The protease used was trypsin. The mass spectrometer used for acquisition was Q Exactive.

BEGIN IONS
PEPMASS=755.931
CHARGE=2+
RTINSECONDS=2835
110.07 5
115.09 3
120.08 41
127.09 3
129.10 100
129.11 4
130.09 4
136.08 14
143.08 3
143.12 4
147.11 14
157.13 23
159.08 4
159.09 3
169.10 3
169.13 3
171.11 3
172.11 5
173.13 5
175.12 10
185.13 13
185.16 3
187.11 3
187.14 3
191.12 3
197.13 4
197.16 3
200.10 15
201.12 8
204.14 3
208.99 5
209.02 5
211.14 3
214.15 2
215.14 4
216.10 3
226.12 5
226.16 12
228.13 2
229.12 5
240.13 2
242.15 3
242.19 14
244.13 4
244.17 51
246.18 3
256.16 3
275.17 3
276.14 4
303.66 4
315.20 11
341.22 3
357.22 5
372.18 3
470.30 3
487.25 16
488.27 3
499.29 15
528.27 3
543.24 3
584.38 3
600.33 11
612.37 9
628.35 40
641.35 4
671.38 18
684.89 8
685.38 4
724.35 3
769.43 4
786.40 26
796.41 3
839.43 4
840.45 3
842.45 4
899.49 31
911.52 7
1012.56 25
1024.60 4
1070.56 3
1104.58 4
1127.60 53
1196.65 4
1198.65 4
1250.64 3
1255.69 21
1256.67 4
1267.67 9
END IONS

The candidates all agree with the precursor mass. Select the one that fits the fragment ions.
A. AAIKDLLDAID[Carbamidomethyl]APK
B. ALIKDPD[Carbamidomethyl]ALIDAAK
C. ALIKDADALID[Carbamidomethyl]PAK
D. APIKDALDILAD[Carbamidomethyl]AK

Candidate A: AAIKDLLDAID[Carbamidomethyl]APK.

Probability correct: 90%
Annotation: {"y1-H2O": 129.10, "y10": 1127.60, "y2": 244.17, "y11(2+)": 628.35, "y8": 899.49, "y7": 786.40, "y9": 1012.56, "int(AI-CO)": 157.13, "y11": 1255.69, "y6": 671.38, "y4": 487.25, "b5": 499.29, "int(IK)": 242.19, "y1": 147.11, "int(AI)": 185.13, "y2-H2O": 226.16, "y3": 315.20, "y5": 600.33, "b6": 612.37, "int(DL-CO)": 201.12, "y12(2+)": 684.89, "b9": 911.52, "int(DL)": 229.12, "int(IKD)": 357.22, "b10": 1024.60, "b11": 1196.65, "y1-NH3": 130.09, "a6": 584.38, "int(AP)": 169.10, "a2": 115.09, "b2": 143.08, "int(IKDL)": 470.30, "b3": 256.16}